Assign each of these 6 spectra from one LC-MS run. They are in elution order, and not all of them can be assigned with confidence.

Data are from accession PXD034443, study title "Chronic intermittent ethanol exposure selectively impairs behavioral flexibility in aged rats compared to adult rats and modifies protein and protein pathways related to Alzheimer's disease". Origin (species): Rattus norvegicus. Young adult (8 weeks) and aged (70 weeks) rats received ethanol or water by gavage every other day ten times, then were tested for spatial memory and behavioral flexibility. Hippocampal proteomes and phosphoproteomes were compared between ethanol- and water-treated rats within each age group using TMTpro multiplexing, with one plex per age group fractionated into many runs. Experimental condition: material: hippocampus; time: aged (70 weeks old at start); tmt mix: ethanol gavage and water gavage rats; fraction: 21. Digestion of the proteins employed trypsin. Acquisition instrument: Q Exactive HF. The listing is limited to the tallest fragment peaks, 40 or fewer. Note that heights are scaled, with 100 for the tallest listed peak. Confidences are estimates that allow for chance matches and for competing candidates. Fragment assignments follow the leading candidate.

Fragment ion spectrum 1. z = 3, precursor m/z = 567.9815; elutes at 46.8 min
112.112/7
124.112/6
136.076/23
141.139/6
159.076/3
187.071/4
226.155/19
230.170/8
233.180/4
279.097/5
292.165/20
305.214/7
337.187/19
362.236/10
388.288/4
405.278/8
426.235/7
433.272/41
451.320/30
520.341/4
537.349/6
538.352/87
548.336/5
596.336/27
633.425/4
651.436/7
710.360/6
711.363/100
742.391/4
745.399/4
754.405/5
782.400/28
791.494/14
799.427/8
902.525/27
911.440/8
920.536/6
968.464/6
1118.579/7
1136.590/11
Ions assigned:
y1 +K(+304.21)	451.320
y2 +S	538.352
y3 +L	651.436
y6 +Q(-17.03)GT	920.536
b1 +(+304.21)-G	362.236
b2 +A	433.272
b3 +Y	596.336
b4 +D	711.363
b5 +A	782.400
y2-18	520.341
y3-18	633.425
y5-18	791.494
y6-18	902.525
a2	405.278
a5	754.405
int. GT	159.076
int. DA	187.071
int. YD	279.097
imm(Y)	136.076
intact tag	305.214
Possible peptides:
#1 (+304.21)-GAYDAQ(-17.03)GTLSK(+304.21) 0.75
#2 something else 0.25

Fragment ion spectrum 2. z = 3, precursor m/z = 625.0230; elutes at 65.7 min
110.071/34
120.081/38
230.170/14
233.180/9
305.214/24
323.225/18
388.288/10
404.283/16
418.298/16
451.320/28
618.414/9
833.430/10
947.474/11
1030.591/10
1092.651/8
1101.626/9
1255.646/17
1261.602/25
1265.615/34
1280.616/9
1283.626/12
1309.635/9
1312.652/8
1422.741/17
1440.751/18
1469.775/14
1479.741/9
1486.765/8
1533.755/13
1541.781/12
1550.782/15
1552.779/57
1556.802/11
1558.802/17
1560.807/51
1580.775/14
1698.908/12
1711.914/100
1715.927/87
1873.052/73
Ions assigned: none
Possible peptides: unknown

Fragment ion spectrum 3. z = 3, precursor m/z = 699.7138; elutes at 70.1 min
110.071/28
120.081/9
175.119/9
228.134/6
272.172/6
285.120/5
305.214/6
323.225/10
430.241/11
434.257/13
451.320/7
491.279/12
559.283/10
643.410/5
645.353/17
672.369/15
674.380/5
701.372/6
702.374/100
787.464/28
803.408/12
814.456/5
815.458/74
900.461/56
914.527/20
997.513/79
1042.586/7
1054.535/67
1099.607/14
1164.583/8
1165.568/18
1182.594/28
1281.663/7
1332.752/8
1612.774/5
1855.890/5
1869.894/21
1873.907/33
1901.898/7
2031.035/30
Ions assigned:
y1 +R	175.119
y2 +P	272.172
y4 +AS	430.241
y5 +E	559.283
y6 +L	672.369
y7 +M	803.408
y8 +P	900.461
y9 +P	997.513
y10 +G	1054.535
y11 +Q	1182.594
y12 +V	1281.663
b1 +(+304.21)-E	434.257
b2 +G	491.279
b4 +PG	645.353
b5 +G	702.374
b6 +I	815.458
b7 +V	914.527
b8 +Q	1042.586
b9 +G	1099.607
y11-18	1164.583
y11-17	1165.568
a5	674.380
a6	787.464
int. VQ	228.134
intact tag	305.214
Possible peptides:
#1 (+304.21)-EGPGGIVQGPPMLEASPR picked at isotope +1 0.90
Modifications: a TMTpro tag on the N-terminus | Chemical formula: C85[13C]7H151N23[15N]2O28S | Stretches of unproven order: P3-G4, A15-S16

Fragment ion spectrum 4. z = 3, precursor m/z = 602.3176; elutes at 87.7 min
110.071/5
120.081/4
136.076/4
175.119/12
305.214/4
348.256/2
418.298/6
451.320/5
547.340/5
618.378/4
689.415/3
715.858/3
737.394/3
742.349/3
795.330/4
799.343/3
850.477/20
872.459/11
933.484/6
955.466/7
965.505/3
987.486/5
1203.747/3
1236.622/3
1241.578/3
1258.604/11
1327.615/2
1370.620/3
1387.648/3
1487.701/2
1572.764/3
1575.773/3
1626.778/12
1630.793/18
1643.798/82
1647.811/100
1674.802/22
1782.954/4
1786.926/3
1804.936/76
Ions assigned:
y1 +R	175.119
y6	737.394
y7 +I	850.477
y8 +D(+21.98)	987.486
y11 +AAE	1258.604
y12 +E	1387.648
b1 +(+304.21)-L	418.298
b2 +E	547.340
b3 +A	618.378
b4 +A	689.415
b6 +ED(+21.98)	955.466
y11-17	1241.578
y12-17	1370.620
prec	1804.936
imm(Y)	136.076
intact tag	305.214
Possible peptides:
#1 (+304.21)-LEAAEDIAYQLSR with a sodium ion in place of a proton (+21.982 Da); the site is not settled 0.90

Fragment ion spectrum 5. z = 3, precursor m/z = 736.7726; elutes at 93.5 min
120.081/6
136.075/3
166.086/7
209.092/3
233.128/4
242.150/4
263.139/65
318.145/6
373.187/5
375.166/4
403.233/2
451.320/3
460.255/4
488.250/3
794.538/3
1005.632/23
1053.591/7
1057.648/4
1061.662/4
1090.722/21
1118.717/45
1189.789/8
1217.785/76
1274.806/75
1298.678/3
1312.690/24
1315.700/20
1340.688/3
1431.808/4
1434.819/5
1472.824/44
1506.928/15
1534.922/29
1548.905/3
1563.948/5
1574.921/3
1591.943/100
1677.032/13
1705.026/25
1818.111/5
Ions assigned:
y1 +F	166.086
y2 +P	263.139
b2 +(+304.21)-K(+304.21)G	794.538
b4 +PN	1005.632
b5 +I	1118.717
b6 +V	1217.785
b7 +G	1274.806
b9 +PY	1534.922
b10 +G	1591.943
b11 +I	1705.026
b12 +L	1818.111
y3-18	373.187
b10-17	1574.921
a5	1090.722
a6	1189.789
a9	1506.928
a10	1563.948
a11	1677.032
int. LQ	242.150
int. GPY	318.145
int. GPYG	375.166
imm(F)	120.081
imm(Y)	136.075
Possible peptides:
#1 (+304.21)-K(+304.21)GPNIVGPYGILQPF 0.99
Modifications: a TMTpro tag on the N-terminus and a TMTpro tag on K1 | Chemical formula: C93[13C]14H168N20[15N]4O25 | Cleavage: one end was not made by the enzyme | Stretches of unproven order: K1-G2, P3-N4, P8-Y9

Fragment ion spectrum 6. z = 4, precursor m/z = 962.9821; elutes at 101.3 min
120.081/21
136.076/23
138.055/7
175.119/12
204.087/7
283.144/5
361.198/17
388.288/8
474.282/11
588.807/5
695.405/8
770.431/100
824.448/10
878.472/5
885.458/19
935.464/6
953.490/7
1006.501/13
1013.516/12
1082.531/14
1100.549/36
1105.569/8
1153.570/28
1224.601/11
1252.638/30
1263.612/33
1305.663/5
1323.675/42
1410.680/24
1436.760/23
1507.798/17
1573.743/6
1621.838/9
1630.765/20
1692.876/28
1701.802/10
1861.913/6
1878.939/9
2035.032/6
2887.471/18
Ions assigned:
y1 +R	175.119
y2 +W	361.198
y3 +I	474.282
y6 +PAQ	770.431
y7 +D	885.458
y8 +Q	1013.516
y9 +S	1100.549
y10 +Y	1263.612
y11 +F	1410.680
y12 +Y	1573.743
y13 +G	1630.765
y14 +A	1701.802
b3 +FDK(+304.21)	695.405
b4 +E	824.448
b5 +E	953.490
b6 +E	1082.531
b7 +A	1153.570
b8 +V	1252.638
b9 +A	1323.675
b10 +I	1436.760
b11 +A	1507.798
b12 +N	1621.838
b13 +A	1692.876
b15 +AD	1878.939
b17 +VG	2035.032
b9-18	1305.663
b15-17	1861.913
imm(F)	120.081
imm(Y)	136.076
Possible peptides:
#1 FDK(+304.21)EEEAVAIANAADVGLAGYFYSQDPAQIWR 0.99
Modifications: a TMTpro tag on K3 | Chemical formula: C169[13C]7H259N41[15N]2O54 | Stretches of unproven order: F1-K3, A14-D15, V16-G17, P27-Q29